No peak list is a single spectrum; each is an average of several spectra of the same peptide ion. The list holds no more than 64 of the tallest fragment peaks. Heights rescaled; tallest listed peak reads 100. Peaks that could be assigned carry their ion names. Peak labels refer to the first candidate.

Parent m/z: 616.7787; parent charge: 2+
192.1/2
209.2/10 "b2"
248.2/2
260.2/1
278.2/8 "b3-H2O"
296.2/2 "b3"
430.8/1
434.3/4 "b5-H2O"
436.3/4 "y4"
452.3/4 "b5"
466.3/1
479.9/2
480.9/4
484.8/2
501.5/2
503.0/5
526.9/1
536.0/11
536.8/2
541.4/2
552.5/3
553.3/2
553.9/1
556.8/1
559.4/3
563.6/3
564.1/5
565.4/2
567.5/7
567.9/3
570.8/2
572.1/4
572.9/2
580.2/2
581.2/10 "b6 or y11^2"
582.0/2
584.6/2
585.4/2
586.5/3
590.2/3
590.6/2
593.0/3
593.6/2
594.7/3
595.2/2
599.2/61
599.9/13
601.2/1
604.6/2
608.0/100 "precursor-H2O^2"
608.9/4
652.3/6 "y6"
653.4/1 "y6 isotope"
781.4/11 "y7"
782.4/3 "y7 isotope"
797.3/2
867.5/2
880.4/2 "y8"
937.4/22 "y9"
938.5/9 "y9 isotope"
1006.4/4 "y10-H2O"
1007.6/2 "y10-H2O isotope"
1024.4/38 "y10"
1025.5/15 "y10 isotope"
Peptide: AHSGVESESSSR [99%]
Modified residues: none | Chemical formula: C47H77N17O22 | From protein: Platelet-derived growth factor subunit B (Pdgfb, Q05028) | Location: 59-70 | Residues the ladder does not order: A1-H2, S7-E8, S9-R12

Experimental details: This one is from Rattus norvegicus. Frag. method: CID. Expect fragment mass errors of up to 0.5 m/z.